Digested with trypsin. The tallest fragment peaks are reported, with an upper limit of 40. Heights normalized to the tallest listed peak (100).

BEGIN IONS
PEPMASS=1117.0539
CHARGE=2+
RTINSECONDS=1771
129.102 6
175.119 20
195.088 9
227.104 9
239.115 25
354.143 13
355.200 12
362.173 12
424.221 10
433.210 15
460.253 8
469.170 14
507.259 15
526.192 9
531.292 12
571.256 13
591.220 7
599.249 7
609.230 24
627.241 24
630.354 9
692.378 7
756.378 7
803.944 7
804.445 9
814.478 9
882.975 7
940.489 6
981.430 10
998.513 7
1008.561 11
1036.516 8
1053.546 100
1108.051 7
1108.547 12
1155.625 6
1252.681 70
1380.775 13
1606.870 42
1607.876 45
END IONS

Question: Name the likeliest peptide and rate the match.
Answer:
#1 THDDGTPEKPFGHALVAGIDR	99%

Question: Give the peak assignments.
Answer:
- y1, 175.119
- internal-GH, 195.088
- internal-PE, 227.104
- b2, 239.115
- b3, 354.143
- internal-PEK, 355.200
- y4, 460.253
- b4, 469.170
- b5, 526.192
- y5, 531.292
- b6-H2O, 609.230
- b6, 627.241
- y6, 630.354
- y15(2+), 803.944
- y15(2+) M+1, 804.445
- y8, 814.478
- y17(2+), 882.975
- y18(2+), 940.489
- b9, 981.430
- y10, 1008.561
- prec-H2O(2+), 1108.051
- prec-NH3(2+), 1108.547
- y11, 1155.625
- y12, 1252.681
- y13, 1380.775
- y15, 1606.870
- y15 M+1, 1607.876

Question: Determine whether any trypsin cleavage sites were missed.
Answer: Missed sites: 0.

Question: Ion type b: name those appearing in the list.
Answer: b2, b3, b4, b5, b6 and b9.

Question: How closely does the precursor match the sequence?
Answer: The deviation from the calculated m/z of 1117.0534 is +0.4 ppm.